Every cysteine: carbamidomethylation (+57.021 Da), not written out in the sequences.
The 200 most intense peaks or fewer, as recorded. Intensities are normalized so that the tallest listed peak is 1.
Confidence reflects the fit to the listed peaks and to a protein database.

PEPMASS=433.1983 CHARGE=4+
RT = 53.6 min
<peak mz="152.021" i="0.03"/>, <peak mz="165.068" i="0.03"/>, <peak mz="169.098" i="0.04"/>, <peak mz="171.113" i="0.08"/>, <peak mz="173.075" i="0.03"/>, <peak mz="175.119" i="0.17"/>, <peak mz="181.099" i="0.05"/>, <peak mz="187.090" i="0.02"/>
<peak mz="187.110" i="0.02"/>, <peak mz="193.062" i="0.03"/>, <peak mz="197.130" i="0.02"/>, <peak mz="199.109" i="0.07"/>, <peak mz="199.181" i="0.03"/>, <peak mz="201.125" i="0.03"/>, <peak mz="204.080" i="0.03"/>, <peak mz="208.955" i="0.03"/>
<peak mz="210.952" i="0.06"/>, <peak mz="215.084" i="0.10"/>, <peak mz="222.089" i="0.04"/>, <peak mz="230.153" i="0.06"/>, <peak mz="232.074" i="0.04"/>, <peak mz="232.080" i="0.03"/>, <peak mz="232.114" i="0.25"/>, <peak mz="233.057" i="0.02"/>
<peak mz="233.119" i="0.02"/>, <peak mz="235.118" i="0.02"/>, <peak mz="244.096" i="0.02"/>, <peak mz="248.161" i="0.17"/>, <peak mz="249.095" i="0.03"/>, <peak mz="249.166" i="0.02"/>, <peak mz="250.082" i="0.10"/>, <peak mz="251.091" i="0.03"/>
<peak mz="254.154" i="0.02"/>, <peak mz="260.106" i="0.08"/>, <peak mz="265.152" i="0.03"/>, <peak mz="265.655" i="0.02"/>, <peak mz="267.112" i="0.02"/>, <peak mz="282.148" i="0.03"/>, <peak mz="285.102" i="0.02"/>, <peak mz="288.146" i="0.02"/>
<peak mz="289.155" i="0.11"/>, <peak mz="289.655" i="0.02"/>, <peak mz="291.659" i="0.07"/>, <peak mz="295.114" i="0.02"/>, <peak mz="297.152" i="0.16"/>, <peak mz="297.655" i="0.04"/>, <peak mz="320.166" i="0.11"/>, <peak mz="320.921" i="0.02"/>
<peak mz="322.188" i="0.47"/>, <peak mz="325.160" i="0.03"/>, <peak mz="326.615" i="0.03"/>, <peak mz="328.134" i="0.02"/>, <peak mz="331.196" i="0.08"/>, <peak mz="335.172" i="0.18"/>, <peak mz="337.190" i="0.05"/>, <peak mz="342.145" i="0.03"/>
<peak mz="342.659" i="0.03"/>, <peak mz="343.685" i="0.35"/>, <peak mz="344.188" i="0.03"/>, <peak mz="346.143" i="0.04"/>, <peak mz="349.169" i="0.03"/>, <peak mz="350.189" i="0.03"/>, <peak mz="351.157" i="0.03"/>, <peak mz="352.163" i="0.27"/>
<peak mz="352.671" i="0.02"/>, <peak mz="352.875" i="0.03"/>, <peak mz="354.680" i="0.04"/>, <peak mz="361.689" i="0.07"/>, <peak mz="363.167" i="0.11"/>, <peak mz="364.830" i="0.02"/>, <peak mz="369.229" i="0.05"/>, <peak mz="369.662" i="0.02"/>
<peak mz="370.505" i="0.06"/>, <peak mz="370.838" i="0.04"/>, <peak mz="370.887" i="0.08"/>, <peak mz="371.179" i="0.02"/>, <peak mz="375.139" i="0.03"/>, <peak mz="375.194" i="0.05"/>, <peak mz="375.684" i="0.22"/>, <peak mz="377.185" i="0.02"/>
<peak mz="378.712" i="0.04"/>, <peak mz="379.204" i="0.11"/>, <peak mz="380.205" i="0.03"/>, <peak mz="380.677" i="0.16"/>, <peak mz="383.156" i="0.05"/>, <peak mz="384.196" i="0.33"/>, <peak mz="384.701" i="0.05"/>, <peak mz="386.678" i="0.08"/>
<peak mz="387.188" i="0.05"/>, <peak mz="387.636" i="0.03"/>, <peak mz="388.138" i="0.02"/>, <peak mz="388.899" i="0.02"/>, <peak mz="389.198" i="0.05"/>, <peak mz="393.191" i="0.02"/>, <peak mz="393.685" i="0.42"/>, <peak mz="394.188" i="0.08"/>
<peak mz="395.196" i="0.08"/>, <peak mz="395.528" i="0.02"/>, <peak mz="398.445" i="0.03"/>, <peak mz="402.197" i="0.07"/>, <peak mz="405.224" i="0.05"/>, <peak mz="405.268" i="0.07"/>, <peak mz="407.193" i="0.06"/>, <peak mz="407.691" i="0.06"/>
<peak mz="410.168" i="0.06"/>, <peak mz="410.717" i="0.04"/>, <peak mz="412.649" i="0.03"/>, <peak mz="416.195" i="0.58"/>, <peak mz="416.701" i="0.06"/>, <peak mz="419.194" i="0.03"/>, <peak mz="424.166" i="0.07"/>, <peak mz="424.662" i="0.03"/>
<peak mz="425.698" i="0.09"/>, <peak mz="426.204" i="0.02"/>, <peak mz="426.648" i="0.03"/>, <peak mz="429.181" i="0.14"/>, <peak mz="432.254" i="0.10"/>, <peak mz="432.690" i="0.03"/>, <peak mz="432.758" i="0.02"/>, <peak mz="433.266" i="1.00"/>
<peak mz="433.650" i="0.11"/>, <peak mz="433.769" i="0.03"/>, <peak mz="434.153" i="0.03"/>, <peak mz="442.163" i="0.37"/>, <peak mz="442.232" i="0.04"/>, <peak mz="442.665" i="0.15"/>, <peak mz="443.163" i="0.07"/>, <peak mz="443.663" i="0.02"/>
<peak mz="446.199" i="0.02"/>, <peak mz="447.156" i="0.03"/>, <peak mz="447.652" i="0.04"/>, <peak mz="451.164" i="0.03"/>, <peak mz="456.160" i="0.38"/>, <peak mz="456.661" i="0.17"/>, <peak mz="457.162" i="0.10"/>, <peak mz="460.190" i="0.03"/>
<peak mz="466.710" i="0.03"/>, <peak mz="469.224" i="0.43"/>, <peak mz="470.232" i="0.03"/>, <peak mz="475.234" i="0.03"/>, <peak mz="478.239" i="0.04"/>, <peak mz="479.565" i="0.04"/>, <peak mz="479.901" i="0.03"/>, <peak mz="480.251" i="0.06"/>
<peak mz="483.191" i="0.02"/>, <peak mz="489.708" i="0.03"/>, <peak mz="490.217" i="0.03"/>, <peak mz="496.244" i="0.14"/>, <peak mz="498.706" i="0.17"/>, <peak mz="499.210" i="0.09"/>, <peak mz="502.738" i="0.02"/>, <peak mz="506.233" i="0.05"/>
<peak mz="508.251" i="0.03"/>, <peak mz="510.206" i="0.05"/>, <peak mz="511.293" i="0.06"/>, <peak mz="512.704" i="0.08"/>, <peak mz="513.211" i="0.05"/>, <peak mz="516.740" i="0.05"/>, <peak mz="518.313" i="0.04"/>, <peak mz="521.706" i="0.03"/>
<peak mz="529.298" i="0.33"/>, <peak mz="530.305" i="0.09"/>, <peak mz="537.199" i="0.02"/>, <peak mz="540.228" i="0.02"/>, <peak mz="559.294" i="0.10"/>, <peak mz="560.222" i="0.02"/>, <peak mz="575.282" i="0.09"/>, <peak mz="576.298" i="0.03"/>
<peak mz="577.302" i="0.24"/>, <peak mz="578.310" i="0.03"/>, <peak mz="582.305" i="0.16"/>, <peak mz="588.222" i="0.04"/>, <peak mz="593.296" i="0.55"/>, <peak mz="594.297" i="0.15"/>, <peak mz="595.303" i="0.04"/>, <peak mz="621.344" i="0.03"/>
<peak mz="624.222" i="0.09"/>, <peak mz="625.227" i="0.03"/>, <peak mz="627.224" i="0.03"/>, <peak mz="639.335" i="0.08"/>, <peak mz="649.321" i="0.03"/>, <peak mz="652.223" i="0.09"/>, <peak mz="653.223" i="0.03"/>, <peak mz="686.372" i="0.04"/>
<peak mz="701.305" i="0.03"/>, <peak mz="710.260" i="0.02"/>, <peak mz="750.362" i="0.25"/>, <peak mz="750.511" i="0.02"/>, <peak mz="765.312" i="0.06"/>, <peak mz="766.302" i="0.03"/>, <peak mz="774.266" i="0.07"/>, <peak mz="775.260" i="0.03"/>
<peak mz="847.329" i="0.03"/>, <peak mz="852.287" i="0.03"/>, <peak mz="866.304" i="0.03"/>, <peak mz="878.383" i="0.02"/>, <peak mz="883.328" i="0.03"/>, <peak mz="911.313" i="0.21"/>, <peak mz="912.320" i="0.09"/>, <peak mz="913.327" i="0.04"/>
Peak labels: 593.296: y5 | 456.160: b7++ | 529.298: y5-CH4SO | 232.114: a2 | 911.313: b7 | 248.161: y2 | 456.661: b7++ iso1 | 297.152: y5++ | 594.297: y5 iso1 | 496.244: y4 | 457.162: b7++ iso2 | 912.320: b7 iso1 | 575.282: y5-H2O | 530.305: y5-CH4SO iso1 | 512.704: b8++ | 331.196: y3-CH4SO | 260.106: b2 | 395.196: y3 | 230.153: y2-H2O | 297.655: y5++ iso1 | 346.143: int PTM(ox) | 913.327: b7 iso2 | 595.303: y5 iso2 | 478.239: y4-H2O | 627.224: b5 | 265.152: y5-CH4SO++ | 447.156: b7-H2O++ | 387.636: b6++ | 328.134: int PTM(ox)-H2O | 377.185: y3-H2O | 393.191: y13++++ | 388.138: b6++ iso1 | 249.166: y2 iso1 | 710.260: b6-CH4SO | 288.146: y5-H2O++ | 265.655: y5-CH4SO++ iso1 | 233.119: a2 iso1
Best match: CVDDHM(ox)HLIPTM(ox)TK
Confidence in the match: 98%
Other possibilities: -
Molecular formula: C71H116N20O24S3
Monoisotopic mass: 1728.7633 Da
Precursor mass error: +0.4 ppm
Backbone bonds with an ion: 10 of 13
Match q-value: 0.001
Observed mass: 1728.764 Da
Order not fixed by the main ion series: D3-H5, T13-K14

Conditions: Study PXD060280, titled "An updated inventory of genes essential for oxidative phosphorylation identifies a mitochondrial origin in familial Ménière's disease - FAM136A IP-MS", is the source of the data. Organism(s): Homo sapiens. Enzyme used for proteolysis: trypsin. Setup: Orbitrap Exploris 480, HCD.